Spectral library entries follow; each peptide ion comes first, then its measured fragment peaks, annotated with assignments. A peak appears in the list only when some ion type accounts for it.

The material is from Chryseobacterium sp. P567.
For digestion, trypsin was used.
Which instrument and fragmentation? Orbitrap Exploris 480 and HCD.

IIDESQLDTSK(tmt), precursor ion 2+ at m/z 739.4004
198.0871 (35) internal SQ-H2O,
199.0711 (38) internal ES-H2O,
199.1803 (653) a2,
201.1231 (29) internal ID-CO,
216.0978 (140) internal SQ,
217.0817 (112) internal ES,
227.1752 (238) b2,
229.1180 (101) internal ID,
230.1700 (207) intact tag,
245.0765 (298) internal DE,
311.1714 (39) internal SQL-H2O,
314.0983 (96) internal DES-H2O,
327.1298 (54) internal ESQ-H2O,
329.1820 (42) internal SQL,
330.1656 (27) internal LDT,
332.1086 (132) internal DES,
342.2022 (261) b3,
345.1398 (37) internal ESQ,
358.1609 (93) internal IDE,
376.2756 (276) y1,
443.2487 (50) a4,
444.2105 (31) internal SQLD,
445.1907 (38) internal IDES,
451.7608 (32) y6-H2O(2+),
460.1670 (66) internal DESQ,
463.3075 (375) y2,
471.2444 (75) b4,
540.2666 (33) b5-H2O,
546.3446 (31) y3-H2O,
558.2773 (29) b5,
564.3549 (733) y3,
661.3707 (105) y4-H2O,
668.3228 (31) b6-H2O,
679.3818 (1000) y4,
686.3370 (42) b6,
774.4553 (67) y5-H2O,
792.4650 (749) y5,
902.5139 (53) y6-H2O,
903.4963 (132) y6-NH3,
920.5232 (235) y6,
989.5428 (42) y7-H2O,
990.5316 (37) y7-NH3,
1007.5555 (363) y7,
1118.5853 (36) y8-H2O,
1136.5986 (94) y8,
1233.6156 (40) y9-H2O,
1234.6024 (50) y9-NH3,
1251.6256 (301) y9
Chance of being right: 0.99

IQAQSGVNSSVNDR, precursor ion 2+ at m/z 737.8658
172.1082 (47) internal QA-CO,
175.1189 (417) y1,
200.1031 (188) internal QA,
214.1558 (35) a2,
216.0979 (38) internal QS,
225.1233 (210) b2-NH3,
242.1499 (837) b2,
273.1198 (53) y2-NH3,
287.1356 (42) internal AQS,
290.1461 (45) y2,
296.1607 (34) b3-NH3,
313.1874 (243) b3,
328.1619 (55) internal QAQ,
344.1561 (31) internal AQSG,
387.1637 (64) y3-NH3,
404.1876 (100) y3,
441.2439 (25) b4,
503.2569 (71) y4,
572.7731 (53) y11-H2O(2+),
590.2874 (141) y5,
659.3127 (27) y6-H2O,
672.3199 (74) y13-H2O(2+),
677.3209 (218) y6,
774.3413 (129) y7-NH3,
791.3634 (481) y7,
890.4297 (128) y8,
930.4263 (31) y9-NH3,
947.4524 (499) y9,
1016.4700 (74) y10-H2O,
1017.4581 (32) y10-NH3,
1034.4852 (862) y10,
1144.5344 (60) y11-H2O,
1145.5168 (133) y11-NH3,
1162.5452 (362) y11,
1215.5685 (78) y12-H2O,
1216.5543 (108) y12-NH3,
1233.5812 (1000) y12,
1344.6133 (74) y13-NH3,
1361.6437 (27) y13
Chance of being right: 0.99

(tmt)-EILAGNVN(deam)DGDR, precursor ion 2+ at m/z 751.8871
112.0865 (47) imm. R-NH3,
158.0924 (88) y1-NH3,
175.1188 (602) y1,
230.1701 (434) intact tag,
273.1181 (37) y2-NH3,
330.1413 (69) y3-NH3,
331.2179 (208) a1,
347.1673 (873) y3,
359.2128 (571) b1,
444.1814 (27) y4-H2O,
444.3022 (130) a2,
445.1680 (62) y4-NH3,
462.1943 (1000) y4,
472.2968 (453) b2,
557.3857 (55) a3,
559.2105 (53) y5-H2O,
560.1934 (67) y5-NH3,
577.2208 (252) y5,
585.3806 (403) b3,
656.4180 (321) b4,
676.2864 (31) y6,
713.4384 (114) b5,
742.8762 (106) p-H2O(2+),
799.4841 (71) a6,
827.4805 (332) b6,
847.3522 (116) y8,
898.5565 (59) a7,
918.3891 (158) y9,
926.5483 (167) b7,
1024.5493 (37) b8-NH3,
1031.4724 (190) y10,
1041.5759 (317) b8,
1144.5587 (173) y11,
1156.6063 (216) b9,
1328.6459 (108) b11
Chance of being right: 0.99